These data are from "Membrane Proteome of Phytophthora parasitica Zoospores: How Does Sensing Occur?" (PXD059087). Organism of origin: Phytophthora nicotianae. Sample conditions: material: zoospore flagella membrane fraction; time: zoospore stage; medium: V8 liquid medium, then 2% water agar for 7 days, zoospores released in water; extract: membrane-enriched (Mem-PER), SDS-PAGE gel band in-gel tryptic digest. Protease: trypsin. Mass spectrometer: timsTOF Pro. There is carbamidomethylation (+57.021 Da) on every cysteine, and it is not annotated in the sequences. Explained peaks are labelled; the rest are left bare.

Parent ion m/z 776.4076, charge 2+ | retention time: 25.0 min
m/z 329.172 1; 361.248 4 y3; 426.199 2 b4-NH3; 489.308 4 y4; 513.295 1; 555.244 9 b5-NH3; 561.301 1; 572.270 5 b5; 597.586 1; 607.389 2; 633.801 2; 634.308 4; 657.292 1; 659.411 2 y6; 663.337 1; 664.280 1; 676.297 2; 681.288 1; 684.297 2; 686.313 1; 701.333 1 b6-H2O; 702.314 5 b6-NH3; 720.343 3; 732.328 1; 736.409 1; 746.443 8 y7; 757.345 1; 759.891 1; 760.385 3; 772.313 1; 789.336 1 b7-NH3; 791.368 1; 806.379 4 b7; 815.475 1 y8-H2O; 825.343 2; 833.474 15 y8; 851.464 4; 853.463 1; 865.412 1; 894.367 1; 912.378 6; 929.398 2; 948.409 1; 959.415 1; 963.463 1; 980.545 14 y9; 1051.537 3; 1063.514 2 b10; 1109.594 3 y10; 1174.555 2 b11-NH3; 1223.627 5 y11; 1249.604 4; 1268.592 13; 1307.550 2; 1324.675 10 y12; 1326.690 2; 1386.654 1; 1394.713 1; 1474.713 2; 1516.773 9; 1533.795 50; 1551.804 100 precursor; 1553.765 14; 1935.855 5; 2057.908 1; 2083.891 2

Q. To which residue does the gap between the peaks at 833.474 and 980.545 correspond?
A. Between the peaks lies a gap of 147.071, matching phenylalanine (F), for which the residue mass is 147.068.

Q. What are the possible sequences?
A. QVTNEFSSAVQITK
Reliability: confident

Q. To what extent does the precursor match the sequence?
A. m/z calculated: 776.4043. Resulting error: +4.3 ppm.

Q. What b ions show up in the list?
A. b5, b7 and b10.

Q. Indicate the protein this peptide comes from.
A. Hyaluronan/mRNA-binding protein domain-containing protein (AM587_10010807, A0A0W8C460), residues 178 to 191; the same sequence is also encoded elsewhere (other genes: 1).